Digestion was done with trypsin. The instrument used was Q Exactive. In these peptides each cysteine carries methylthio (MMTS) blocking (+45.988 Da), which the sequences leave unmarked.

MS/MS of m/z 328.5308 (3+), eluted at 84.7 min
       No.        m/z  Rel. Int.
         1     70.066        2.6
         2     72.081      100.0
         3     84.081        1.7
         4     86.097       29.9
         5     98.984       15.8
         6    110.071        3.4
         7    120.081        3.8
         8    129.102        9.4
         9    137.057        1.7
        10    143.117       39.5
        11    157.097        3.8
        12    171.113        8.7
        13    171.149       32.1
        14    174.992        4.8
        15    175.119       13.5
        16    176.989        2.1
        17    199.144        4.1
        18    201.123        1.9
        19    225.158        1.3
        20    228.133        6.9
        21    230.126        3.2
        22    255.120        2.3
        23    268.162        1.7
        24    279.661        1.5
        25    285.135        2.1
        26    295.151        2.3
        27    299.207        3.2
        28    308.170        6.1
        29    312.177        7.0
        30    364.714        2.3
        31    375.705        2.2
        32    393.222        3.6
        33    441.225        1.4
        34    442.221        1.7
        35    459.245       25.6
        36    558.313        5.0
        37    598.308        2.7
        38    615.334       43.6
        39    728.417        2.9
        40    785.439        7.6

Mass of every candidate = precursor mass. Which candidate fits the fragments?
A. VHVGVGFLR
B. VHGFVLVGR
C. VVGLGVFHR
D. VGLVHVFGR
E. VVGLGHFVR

Final answer: C, VVGLGVFHR. Matches among the b and y ions: 2 for A, 2 for B, 13 for C, 4 for D and 10 for E.

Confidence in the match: 99%
Assigned peaks: [(72.081, "imm V"), (86.097, "imm L/I"), (110.071, "imm H"), (120.081, "imm F"), (129.102, "int(VG-CO)"), (143.117, "int(GL-CO)"), (157.097, "int(VG)"), (171.113, "int(GL)"), (171.149, "a2"), (175.119, "y1"), (199.144, "b2"), (228.133, "int(GLG)"), (230.126, "y3²⁺"), (279.661, "y4²⁺"), (285.135, "int(FH)"), (295.151, "y2-NH3"), (308.170, "y5²⁺"), (312.177, "y2"), (364.714, "y6²⁺"), (393.222, "y7²⁺"), (441.225, "int(GVFH)"), (442.221, "y3-NH3"), (459.245, "y3"), (558.313, "y4"), (598.308, "y5-NH3"), (615.334, "y5"), (728.417, "y6"), (785.439, "y7")]